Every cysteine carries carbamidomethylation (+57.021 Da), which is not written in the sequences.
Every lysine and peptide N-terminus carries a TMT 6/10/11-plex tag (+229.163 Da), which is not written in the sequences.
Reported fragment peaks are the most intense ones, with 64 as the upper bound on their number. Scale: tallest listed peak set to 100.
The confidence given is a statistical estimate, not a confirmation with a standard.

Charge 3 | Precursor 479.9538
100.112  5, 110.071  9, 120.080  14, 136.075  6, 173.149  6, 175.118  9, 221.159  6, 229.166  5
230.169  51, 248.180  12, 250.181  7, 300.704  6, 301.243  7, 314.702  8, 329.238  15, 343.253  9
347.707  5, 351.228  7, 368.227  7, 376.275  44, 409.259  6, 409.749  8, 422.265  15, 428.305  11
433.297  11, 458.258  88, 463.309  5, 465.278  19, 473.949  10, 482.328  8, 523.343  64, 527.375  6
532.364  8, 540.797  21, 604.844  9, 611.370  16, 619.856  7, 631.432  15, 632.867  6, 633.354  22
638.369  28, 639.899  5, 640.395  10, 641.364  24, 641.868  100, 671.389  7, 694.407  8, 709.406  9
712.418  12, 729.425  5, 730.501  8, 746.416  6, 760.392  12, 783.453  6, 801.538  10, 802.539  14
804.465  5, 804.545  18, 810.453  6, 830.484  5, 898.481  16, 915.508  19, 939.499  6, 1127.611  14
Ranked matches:
1. IRETADFK	0.99
Modifications: only the fixed ones | Formula: C59[13C]8H110N14[15N]2O18 | Monoisotopic mass: 1436.8393 Da | Matched intensity: 45% | Backbone bonds with an ion: 7 of 7 | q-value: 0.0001 | Measured neutral mass: 1436.840 Da | Order taken from the database: none
Annotation:
imm. F: 120.080
whole tag: 230.169
b2 2+: 250.181
b3 2+: 314.702
b1: 343.253
y1: 376.275
b6 2+: 458.258
precursor-H2O 3+: 473.949
b2-NH3: 482.328
y2: 523.343
b3-NH3: 611.370
y3: 638.369
y4: 709.406
b4-NH3: 712.418
b5-NH3: 783.453
y5: 810.453
b6-NH3: 898.481
b6: 915.508
y6: 939.499

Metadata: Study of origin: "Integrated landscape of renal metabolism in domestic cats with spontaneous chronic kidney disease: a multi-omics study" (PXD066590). The sample originates from Felis catus. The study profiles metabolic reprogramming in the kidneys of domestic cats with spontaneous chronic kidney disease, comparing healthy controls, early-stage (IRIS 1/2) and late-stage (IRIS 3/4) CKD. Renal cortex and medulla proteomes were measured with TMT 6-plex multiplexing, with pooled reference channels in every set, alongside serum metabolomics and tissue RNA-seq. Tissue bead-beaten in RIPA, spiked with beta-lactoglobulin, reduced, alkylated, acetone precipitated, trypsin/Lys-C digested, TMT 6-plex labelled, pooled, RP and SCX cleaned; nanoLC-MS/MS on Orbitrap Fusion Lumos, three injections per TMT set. Sample conditions: material: kidney cortex. The peptides result from digestion with trypsin. The instrument in this experiment was Orbitrap Fusion Lumos.